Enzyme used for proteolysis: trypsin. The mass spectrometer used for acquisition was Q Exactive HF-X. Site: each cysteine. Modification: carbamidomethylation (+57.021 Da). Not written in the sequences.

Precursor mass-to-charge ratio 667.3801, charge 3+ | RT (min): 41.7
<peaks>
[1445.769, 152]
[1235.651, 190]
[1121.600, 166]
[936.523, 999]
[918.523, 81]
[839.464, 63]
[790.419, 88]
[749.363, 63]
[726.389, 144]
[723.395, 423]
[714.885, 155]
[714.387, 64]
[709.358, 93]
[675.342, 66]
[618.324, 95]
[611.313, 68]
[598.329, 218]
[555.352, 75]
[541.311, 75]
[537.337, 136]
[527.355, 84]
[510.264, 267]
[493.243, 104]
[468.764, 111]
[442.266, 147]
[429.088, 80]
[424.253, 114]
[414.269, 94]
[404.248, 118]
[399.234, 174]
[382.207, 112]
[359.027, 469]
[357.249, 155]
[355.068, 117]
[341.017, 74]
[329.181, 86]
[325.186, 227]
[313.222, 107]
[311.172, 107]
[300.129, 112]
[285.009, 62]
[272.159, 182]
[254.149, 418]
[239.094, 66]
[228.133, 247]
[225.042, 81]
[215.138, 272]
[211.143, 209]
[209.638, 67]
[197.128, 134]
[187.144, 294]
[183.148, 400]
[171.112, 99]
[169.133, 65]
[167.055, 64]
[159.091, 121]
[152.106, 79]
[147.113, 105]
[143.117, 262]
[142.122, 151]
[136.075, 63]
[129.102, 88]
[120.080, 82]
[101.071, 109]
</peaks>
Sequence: LTGIGLPINGQPLQGHSGIK
P(correct): 50%
Other contenders: LTGLGLPINGQPLQGHSGIK, 50%
Matched peaks, taking the likeliest candidate: imm. Q at 101.07, y1-H2O at 129.10, internal GI-CO at 143.12, y1 at 147.11, internal GI at 171.11, internal LP-CO at 183.15, a2 at 187.14, b2-H2O at 197.13, internal LP at 211.14, b2 at 215.14, internal IN at 228.13, b3-H2O at 254.15, b3 at 272.16, internal NGQ at 300.13, internal PIN at 325.19, internal TGIG at 329.18, internal PING at 382.21, y4 at 404.25, a5 at 414.27, b5-H2O at 424.25, b5 at 442.27, y9^2+ at 468.76, internal PINGQ at 510.26, a6 at 527.36, b6-H2O at 537.34, y5 at 541.31, b6 at 555.35, y6 at 598.33, y12^2+ at 618.32, y7-NH3 at 709.36, y14-H2O^2+ at 714.39, y14-NH3^2+ at 714.89, y14^2+ at 723.40, y7 at 726.39, b16-NH3^2+ at 790.42, y8 at 839.46, b10-H2O at 918.52, y9 at 936.52, y11 at 1121.60, y12 at 1235.65, y14 at 1445.77